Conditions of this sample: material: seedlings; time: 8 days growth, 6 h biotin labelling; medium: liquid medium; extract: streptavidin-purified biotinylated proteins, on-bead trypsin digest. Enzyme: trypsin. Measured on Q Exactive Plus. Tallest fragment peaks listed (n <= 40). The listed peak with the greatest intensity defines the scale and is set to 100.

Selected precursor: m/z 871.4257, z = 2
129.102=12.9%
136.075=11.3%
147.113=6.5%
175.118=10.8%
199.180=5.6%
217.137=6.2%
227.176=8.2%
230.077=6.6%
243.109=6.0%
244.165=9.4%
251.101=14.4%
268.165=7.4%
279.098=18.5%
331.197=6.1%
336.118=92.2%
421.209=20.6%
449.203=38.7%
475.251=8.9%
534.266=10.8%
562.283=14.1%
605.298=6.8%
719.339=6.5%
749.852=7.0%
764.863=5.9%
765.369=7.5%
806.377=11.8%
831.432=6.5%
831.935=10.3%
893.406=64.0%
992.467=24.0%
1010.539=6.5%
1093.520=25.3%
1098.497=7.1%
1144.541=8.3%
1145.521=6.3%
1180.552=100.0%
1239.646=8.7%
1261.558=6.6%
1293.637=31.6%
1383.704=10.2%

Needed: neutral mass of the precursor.
Taking the proton mass 1.00728 off the m/z and then multiplying by 2 gives 1740.837 Da.

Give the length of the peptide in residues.
Peptide length = 17 residues.

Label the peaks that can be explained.
y1 at 175.118, y5 at 534.266, y6 at 605.298, y7 at 719.339, y8 at 806.377, y9 at 893.406, y10 at 992.467, y11 at 1093.520, y12 at 1180.552, y13 at 1293.637, b2 at 279.098, b3 at 336.118, b4 at 449.203, b5 at 562.283, b8-H2O at 831.432, a2 at 251.101, a4 at 421.209, LI-CO internal at 199.180, LI internal at 227.176, NAG internal at 243.109, imm Y at 136.075

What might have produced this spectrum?
DYGLISTVSSNAGSSQR (very high, 99%)

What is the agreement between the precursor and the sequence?
Compared with the calculated m/z (871.4212), the error amounts to +5.2 ppm.

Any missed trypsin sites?
No, none.

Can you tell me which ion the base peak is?
m/z 1180.552: y12, the last 12 residues (STVSSNAGSSQR), charge 1+.

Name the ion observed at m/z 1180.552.
You are looking at y12 at m/z 1180.552, which corresponds to the last 12 residues (STVSSNAGSSQR), charge 1+.